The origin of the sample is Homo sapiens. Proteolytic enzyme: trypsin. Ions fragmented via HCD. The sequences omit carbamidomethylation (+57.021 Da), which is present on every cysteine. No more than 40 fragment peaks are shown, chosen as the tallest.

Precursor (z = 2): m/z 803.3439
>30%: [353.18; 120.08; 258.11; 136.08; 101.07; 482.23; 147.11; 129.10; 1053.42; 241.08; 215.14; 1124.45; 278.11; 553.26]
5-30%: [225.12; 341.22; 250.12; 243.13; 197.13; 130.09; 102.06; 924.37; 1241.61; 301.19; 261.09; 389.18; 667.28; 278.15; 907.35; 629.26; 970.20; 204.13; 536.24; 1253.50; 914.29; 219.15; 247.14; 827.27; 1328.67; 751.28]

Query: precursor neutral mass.
M = (m/z − 1.00728) × 2 = 1604.673 Da.

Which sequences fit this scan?
[Gln->pyro-Glu]-QLQEAEQEMEEMK
Confidence: very strong, 99%
Could also be: none found

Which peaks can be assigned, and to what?
147.11	y1
278.15	y2
536.24	y4
667.28	y5
924.37	y7
1053.42	y8
1124.45	y9
1253.50	y10
225.12	b2
353.18	b3
482.23	b4
553.26	b5
129.10	y1-18
130.09	y1-17
389.18	y3-18
907.35	y7-17
197.13	a2
258.11	int. QE
261.09	int. EM
101.07	imm. Q
102.06	imm. E

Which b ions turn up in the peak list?
b2, b3, b4 and b5.

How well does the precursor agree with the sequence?
The theoretical value, m/z 803.3422, yields a relative error of +2.1 ppm.

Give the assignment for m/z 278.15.
The ion y2 accounts for m/z 278.15: the last 2 residues (MK), charge 1+.

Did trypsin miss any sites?
No missed cleavages.